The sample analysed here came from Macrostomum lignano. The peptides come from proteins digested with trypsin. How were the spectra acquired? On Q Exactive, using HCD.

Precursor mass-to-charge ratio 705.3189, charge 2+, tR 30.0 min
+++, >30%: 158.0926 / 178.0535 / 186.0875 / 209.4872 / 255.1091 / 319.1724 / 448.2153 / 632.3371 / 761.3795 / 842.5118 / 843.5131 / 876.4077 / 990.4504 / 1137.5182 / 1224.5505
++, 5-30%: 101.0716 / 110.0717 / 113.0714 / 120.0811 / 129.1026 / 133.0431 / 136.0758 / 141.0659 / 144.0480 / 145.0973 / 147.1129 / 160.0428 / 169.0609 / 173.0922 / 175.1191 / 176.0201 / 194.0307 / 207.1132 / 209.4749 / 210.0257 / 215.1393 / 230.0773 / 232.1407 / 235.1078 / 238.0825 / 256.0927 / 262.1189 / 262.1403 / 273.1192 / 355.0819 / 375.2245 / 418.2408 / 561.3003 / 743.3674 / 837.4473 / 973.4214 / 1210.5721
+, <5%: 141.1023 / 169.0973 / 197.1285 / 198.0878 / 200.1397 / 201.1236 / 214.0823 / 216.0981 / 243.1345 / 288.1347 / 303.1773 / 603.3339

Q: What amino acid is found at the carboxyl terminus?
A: Arginine, R.

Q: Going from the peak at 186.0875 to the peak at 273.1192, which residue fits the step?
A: The difference is 87.0317, which corresponds to serine (S), residue mass 87.0320.

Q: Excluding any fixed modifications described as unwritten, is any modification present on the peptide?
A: No, none to report.

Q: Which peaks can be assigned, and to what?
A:
| m/z | ion |
|---|---|
| 175.1191 | y1 +R |
| 232.1407 | y2 +G |
| 319.1724 | y3 +S |
| 448.2153 | y4 +E |
| 561.3003 | y5 +I |
| 632.3371 | y6 +A |
| 761.3795 | y7 +E |
| 876.4077 | y8 +D |
| 990.4504 | y9 +N |
| 1137.5182 | y10 +F |
| 1224.5505 | y11 +S |
| 186.0875 | b2 +NA |
| 273.1192 | b3 +S |
| 743.3674 | y7-H2O |
| 973.4214 | y9-NH3 |
| 169.0609 | b2-NH3 |
| 255.1091 | b3-H2O |
| 256.0927 | b3-NH3 |
| 158.0926 | a2 |
| 207.1132 | SF-CO internal |
| 215.1393 | IE-CO internal |
| 230.0773 | ND internal |
| 235.1078 | SF internal |
| 243.1345 | IE internal |
| 262.1189 | FN internal |
| 120.0811 | F immonium |

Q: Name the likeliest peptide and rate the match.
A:
* NASFNDEAIESGR	0.99

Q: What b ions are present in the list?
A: b2 and b3.

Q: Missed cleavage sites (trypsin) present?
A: Zero missed sites.

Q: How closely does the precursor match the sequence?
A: Referenced to the computed m/z of 705.3182, the error is +1.0 ppm.